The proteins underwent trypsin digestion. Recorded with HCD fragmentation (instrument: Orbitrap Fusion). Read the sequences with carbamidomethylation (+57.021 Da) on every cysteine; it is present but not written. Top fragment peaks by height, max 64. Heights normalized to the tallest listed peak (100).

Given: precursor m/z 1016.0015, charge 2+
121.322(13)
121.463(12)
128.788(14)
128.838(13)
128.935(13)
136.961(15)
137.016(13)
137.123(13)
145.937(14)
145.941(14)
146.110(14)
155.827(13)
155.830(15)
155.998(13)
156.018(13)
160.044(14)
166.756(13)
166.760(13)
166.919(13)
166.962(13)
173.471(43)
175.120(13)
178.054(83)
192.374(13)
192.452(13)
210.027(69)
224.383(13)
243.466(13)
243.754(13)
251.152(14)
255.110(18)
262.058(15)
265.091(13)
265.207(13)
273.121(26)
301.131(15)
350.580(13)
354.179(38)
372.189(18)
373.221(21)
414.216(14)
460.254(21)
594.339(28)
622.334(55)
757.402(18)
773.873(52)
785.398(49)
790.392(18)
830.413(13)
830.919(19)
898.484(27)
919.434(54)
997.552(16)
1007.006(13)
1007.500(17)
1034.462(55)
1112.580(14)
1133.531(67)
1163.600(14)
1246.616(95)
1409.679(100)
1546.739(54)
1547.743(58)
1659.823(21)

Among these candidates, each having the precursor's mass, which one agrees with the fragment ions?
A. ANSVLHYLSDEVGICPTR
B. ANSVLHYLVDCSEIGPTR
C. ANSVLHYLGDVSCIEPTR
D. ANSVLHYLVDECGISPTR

D
The b and y ions that match come to 14 for A, 18 for B, 14 for C and 20 for D.

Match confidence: firm
Fragment annotation:
y1	175.12
int. LH	251.15
b3-H2O	255.11
b3	273.12
int. HY	301.13
b4-H2O	354.18
b4	372.19
y3	373.22
int. LHY	414.22
y4	460.25
a6	594.34
b6	622.33
a7	757.40
y13^2	773.87
b7	785.40
y7	790.39
y14^2	830.41
y14^2 isotope	830.92
b8	898.48
y8	919.43
b9	997.55
p-H2O^2	1007.01
p-NH3^2	1007.50
y9	1034.46
b10	1112.58
y10	1133.53
y11	1246.62
y12	1409.68
y13	1546.74
y13 isotope	1547.74
y14	1659.82